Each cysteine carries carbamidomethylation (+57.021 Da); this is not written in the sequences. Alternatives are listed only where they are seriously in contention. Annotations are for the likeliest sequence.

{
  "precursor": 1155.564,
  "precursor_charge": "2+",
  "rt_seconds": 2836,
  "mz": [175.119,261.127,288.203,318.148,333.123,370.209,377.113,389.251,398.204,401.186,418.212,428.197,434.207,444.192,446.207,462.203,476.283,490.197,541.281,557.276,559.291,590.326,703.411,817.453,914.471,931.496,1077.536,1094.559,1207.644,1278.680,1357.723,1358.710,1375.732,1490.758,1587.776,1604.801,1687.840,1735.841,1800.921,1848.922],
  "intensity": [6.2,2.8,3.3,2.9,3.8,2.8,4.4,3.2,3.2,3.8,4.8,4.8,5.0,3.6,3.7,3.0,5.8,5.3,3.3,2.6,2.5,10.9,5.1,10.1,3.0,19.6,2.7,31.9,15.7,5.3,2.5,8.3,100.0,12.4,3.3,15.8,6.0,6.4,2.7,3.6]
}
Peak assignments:
  175.119 y1 +R
  288.203 y2 +L
  389.251 y3 +T
  476.283 y4 +S
  590.326 y5 +N
  703.411 y6 +L
  817.453 y7 +N
  931.496 y8 +N
  1094.559 y9 +Y
  1207.644 y10 +L
  1278.680 y11 +A
  1375.732 y12 +P
  1490.758 y13 +D
  1604.801 y14 +N
  333.123 b4
  446.207 b5 +L
  559.291 b6 +L
  914.471 y8-NH3
  1077.536 y9-NH3
  1357.723 y12-H2O
  1358.710 y12-NH3
  1587.776 y14-NH3
  1687.840 y15-CH4SO
  1800.921 y16-CH4SO
  428.197 b5-H2O
  541.281 b6-H2O
  418.212 a5
  261.127 int. LM(+15.99)
  377.113 int. M(+15.99)ND
  490.197 int. LM(+15.99)ND
Possible sequences:
- GSMGLLM(+15.99)NDPALYNNLNSTLR 70%
- GSM(+15.99)GLLMNDPALYNNLNSTLR 30%
The doubt is over which residue is modified.
Precursor neutral mass: 2309.113 Da

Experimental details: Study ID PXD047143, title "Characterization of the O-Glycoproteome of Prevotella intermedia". Derived from Prevotella intermedia ATCC 25611 = DSM 20706. Protease for the digest: trypsin. For these measurements the instrument was Orbitrap Fusion Lumos.